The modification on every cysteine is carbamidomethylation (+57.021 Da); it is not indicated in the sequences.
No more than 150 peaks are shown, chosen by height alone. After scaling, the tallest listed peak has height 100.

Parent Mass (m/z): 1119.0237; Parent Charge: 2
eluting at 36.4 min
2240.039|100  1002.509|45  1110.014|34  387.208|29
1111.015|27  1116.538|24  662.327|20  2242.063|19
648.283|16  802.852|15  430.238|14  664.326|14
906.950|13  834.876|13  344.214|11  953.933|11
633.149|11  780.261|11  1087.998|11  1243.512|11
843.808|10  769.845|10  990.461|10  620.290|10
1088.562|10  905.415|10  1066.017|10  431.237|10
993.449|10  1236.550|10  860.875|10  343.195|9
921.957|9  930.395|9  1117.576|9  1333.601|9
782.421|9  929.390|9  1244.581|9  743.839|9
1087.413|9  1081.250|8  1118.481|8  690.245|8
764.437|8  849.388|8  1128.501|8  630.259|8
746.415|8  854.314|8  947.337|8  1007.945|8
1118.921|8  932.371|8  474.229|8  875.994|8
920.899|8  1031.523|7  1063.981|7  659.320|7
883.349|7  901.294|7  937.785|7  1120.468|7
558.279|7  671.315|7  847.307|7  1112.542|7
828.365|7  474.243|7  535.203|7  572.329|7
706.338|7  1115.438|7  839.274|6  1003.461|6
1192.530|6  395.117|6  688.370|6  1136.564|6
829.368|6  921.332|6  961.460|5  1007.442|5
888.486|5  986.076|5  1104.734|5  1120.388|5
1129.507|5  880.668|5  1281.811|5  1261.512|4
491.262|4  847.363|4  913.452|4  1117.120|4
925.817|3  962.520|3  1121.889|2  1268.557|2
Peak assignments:
387.208	b3
430.238	y4
474.229	internal PTFQ
620.290	a5
648.283	b5
662.327	y6
828.365	b7-H2O
829.368	b7-H2O M+1
993.449	b8
1002.509	y10
1110.014	prec-H2O²⁺
1116.538	y11
1244.581	y12
Best match: LICCTPTFQNPTAATMSPAR
Confidence: 90%
Theoretical neutral mass: 2236.0439 Da
Precursor mass error: -4.9 ppm
Intensity explained: 23%
Bond coverage: 7 of 19
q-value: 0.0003
Taxon: Caulobacter vibrioides
Order taken from the database: L1-C3, C4-T5, P6-F8, P11-A14, T15-M16, S17-R20

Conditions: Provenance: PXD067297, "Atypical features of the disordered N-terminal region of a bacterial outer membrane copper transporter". The sample was obtained from Caulobacter vibrioides NA1000. Recorded for this sample: strain: NA1000; medium: PYE. The digestion used trypsin. Mass spectrometer used: timsTOF Pro.